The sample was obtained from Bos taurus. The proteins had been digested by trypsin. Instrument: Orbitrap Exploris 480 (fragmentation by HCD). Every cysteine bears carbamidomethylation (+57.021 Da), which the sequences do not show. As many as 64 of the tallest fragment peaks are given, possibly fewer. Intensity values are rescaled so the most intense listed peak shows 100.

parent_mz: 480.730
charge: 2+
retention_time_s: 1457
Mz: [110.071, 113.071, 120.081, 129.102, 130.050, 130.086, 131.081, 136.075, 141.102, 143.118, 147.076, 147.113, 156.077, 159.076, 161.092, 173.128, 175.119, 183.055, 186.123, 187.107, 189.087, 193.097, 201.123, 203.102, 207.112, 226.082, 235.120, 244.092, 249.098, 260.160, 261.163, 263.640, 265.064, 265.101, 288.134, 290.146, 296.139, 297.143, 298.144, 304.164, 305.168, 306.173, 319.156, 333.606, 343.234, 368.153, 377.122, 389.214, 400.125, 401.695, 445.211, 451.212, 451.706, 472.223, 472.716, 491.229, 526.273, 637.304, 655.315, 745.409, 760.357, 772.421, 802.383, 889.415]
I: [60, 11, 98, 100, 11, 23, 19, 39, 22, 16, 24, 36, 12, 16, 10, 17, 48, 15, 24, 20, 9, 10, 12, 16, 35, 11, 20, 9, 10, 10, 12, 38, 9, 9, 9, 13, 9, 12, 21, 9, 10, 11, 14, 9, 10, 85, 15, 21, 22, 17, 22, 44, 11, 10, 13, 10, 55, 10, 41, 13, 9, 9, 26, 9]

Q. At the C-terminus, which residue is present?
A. The residue is arginine (R).

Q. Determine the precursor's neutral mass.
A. 959.445 Da, calculated as (m/z − 1.00728) × 2.

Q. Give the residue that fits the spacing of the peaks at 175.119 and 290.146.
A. Spacing 115.027 -> aspartate (D), residue mass 115.027.

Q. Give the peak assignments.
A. 110.071 (imm H), 120.081 (imm F), 131.081 (a2), 159.076 (b2), 175.119 (y1), 263.640 (y4++), 288.134 (b3-H2O), 290.146 (y2), 319.156 (y5-H2O++), 389.214 (y3), 401.695 (y6++), 445.211 (y7++), 526.273 (y4), 637.304 (y5-H2O), 655.315 (y5), 802.383 (y6), 889.415 (y7)

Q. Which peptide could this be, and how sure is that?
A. ASFEHVDR (confident, 99%)

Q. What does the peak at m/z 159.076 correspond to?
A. m/z 159.076 is identified as b2, representing the first 2 residues (AS), charge 1+.

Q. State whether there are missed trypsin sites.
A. No missed cleavages.

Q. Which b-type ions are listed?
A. b2.

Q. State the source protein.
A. MRAS protein (MRAS, A5D7L6), residues 98 to 105.